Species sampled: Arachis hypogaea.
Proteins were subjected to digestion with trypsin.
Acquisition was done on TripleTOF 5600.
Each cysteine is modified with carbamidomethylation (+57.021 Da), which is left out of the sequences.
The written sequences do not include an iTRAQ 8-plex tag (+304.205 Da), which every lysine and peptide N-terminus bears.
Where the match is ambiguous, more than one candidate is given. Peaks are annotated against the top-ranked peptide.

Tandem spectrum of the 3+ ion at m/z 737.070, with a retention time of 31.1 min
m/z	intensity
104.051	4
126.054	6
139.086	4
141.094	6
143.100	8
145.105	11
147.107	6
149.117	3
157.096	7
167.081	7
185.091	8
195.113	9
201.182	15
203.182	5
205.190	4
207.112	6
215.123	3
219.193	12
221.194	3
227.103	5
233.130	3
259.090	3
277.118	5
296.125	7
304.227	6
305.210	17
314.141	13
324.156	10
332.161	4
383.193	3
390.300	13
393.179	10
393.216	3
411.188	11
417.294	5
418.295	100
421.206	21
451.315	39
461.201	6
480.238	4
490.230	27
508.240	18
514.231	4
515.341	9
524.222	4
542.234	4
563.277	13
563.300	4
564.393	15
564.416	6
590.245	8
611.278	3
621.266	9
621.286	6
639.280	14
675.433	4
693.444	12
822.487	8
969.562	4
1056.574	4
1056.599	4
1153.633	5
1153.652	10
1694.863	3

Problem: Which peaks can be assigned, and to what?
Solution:
104.051 imm. M
305.210 intact tag
324.156 internal-PPE
332.161 internal-PSF
390.300 a1
411.188 internal-PPES
418.295 b1
421.206 internal-PPPE
451.315 y1
461.201 internal-PSFE
508.240 internal-PPPES
515.341 b2
564.393 y2
590.245 internal-PSFEE
639.280 internal-PPPESM
675.433 y3-H2O
693.444 y3
822.487 y4
969.562 y5
1056.574 b7
1056.599 y6
1153.633 b8
1694.863 y12

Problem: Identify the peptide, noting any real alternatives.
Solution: IPPPESMPSFEEIK
Confidence: 0.99

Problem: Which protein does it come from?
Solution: Uncharacterized protein (Ahy_A04g017068, A0A445D9V5), residues 343 to 356.